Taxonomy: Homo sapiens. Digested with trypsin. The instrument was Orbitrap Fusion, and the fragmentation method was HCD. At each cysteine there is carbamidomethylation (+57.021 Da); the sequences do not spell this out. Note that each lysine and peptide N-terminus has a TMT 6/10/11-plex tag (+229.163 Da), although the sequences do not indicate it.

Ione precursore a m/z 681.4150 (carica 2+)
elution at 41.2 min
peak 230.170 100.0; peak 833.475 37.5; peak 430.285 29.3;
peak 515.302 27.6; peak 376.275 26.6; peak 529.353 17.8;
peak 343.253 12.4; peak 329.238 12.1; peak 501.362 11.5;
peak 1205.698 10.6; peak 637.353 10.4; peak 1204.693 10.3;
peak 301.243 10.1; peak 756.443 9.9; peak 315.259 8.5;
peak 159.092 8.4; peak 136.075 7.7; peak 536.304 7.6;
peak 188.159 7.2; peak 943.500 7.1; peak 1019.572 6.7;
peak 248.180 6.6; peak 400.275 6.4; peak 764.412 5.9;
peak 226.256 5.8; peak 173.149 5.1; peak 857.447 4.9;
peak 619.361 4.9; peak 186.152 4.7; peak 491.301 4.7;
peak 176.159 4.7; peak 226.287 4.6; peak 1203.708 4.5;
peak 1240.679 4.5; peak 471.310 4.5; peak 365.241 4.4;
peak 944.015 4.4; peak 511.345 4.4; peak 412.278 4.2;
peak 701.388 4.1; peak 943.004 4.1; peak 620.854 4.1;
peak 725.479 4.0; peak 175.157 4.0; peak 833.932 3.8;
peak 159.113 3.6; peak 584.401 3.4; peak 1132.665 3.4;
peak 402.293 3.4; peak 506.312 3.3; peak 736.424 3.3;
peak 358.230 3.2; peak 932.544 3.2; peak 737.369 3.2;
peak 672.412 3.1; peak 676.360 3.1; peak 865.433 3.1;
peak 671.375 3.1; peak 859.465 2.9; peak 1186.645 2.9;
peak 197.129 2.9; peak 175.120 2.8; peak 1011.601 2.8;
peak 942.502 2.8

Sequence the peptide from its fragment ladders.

The precursor's neutral mass is 1360.815 Da, given m/z 681.4150 and charge 2+.

y ions read from the C-terminal end; the starting point is water plus a proton (19.018):
y1 376.275: +357.257 = K(+229.16)
y2 536.304: +160.029 = C(+57.02)
y3 637.353: +101.049 = T
y4 736.424: +99.071 = V
y5 833.475: +97.051 = P
y6 932.544: +99.069 = V
y7 1019.572: +87.028 = S
Intact peptide (MH+) less the final y ion: 342.25 = L/I with the terminal +229.16

b series (read from the N-terminus; start 1.007, a proton):
b1 343.253: +342.246 = L/I with the terminal +229.16
b2 430.285: +87.032 = S
b3 529.353: +99.068 = V
b5 725.479: +196.126 = possibly P + V
Going from the last b ion to the whole peptide (MH+ minus water): 618.33 = an unread stretch

Assigned peptide LSVPVTCK, theoretical mass 1360.815 Da. The mass differences alone cannot distinguish L from I.

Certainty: confident
Peak annotations:
230.170  cleaved tag
315.259  a1
343.253  b1
376.275  y1
402.293  a2
412.278  b2-H2O
430.285  b2
501.362  a3
511.345  b3-H2O
529.353  b3
536.304  y2
637.353  y3
672.412  p-H2O++
725.479  b5
736.424  y4
833.475  y5
932.544  y6
1019.572  y7